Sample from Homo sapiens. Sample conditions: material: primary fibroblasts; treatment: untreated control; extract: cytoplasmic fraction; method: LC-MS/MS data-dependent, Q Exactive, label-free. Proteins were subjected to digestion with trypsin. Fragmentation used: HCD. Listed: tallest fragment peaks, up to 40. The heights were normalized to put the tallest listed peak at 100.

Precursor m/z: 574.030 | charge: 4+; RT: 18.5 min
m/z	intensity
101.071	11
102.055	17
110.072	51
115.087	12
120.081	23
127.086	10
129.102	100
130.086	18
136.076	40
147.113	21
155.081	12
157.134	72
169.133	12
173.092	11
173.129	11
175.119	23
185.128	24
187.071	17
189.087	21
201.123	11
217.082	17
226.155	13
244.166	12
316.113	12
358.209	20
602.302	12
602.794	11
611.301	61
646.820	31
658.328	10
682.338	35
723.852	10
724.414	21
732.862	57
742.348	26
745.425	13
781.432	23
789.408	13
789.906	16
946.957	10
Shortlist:
1. ALSEGEEITAAPEREGTGHGGPK (probable)
Modified residues: none
From protein: Cilia- and flagella-associated protein 410 (CFAP410, O43822)
Location: 134-156
Taxon: Homo sapiens
Order taken from the database: A1-L2, S3-E4, G5-E7, P12-H19
Marked peaks:
y1 +K 147.113
y2 +P 244.166
y4 +GG 358.209
y12^2+ 611.301
y13^2+ +A 646.820
y14^2+ +A 682.338
y15^2+ +T 732.862
y16^2+ +I 789.408
y19^2+ +GEE 946.957
b2 +AL 185.128
y1-18 129.102
y1-17 130.086
y2-18 226.155
y12-18^2+ 602.302
y12-17^2+ 602.794
y15-18^2+ 723.852
a2 157.134
internal GP-28 127.086
internal GP 155.081
internal TA 173.092
internal LS-28 173.129
internal EG 187.071
internal SE-28 189.087
internal LS 201.123
internal SE 217.082
internal EGE 316.113
imm. E 102.055
imm. H 110.072
y16^2+ M+1 789.906